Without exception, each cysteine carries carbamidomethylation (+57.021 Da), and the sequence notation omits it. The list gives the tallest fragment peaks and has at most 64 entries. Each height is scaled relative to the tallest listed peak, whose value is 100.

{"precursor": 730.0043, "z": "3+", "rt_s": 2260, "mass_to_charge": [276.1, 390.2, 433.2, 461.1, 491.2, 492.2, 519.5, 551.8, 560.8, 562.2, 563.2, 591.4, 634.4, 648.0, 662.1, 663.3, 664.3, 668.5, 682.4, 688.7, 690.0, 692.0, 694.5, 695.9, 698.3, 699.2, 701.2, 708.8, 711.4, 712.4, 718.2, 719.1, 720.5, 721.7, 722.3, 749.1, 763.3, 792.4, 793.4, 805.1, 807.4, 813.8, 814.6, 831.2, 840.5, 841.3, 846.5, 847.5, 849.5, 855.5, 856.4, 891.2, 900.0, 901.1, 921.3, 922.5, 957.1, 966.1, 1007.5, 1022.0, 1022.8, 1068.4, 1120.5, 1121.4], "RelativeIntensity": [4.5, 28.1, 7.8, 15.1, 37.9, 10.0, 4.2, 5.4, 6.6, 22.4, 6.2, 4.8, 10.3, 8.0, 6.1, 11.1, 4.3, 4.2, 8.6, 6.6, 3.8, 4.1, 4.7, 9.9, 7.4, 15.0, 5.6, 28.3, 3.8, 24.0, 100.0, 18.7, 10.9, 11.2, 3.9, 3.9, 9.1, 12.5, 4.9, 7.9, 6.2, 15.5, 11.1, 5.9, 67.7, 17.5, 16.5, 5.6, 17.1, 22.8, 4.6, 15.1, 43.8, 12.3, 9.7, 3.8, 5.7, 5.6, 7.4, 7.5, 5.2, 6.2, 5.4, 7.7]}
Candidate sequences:
* EEGYSQIAELFEETATNEK [0.99]
Mods: none | Theoretical neutral mass: 2186.9855 Da | Explained intensity: 53% | Cleavages seen: 11 of 18
Peak labels: [(276.1, "y2"), (390.2, "y3"), (461.1, "b4-H2O or y8(2+)"), (491.2, "y4"), (492.2, "y4 13C"), (551.8, "b10-H2O(2+)"), (560.8, "b10(2+)"), (562.2, "y5"), (563.2, "y5 13C"), (591.4, "y10(2+)"), (634.4, "b11(2+)"), (663.3, "y6"), (664.3, "y6 13C"), (682.4, "y12-H2O(2+)"), (699.2, "b12(2+)"), (763.3, "b13(2+)"), (792.4, "y7"), (793.4, "y7 13C"), (807.4, "b7"), (813.8, "b14(2+)"), (840.5, "b15-H2O(2+)"), (846.5, "y15-H2O(2+)"), (849.5, "b15(2+)"), (855.5, "y15(2+)"), (900.0, "b16(2+)"), (921.3, "y8"), (1007.5, "b9"), (1068.4, "y9"), (1120.5, "b10")]

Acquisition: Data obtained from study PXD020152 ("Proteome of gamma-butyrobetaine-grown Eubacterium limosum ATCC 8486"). organism=Eubacterium limosum. Sample conditions: strain: ATCC 8486; genome: CP019962.1; material: cells; treatment: gamma-butyrobetaine as growth substrate; dose: 50 mM; medium: defined anaerobic low salt medium. Digestion protease: trypsin. Instrument = Orbitrap Fusion. Fragment masses are of low resolution, good to about 0.5 m/z.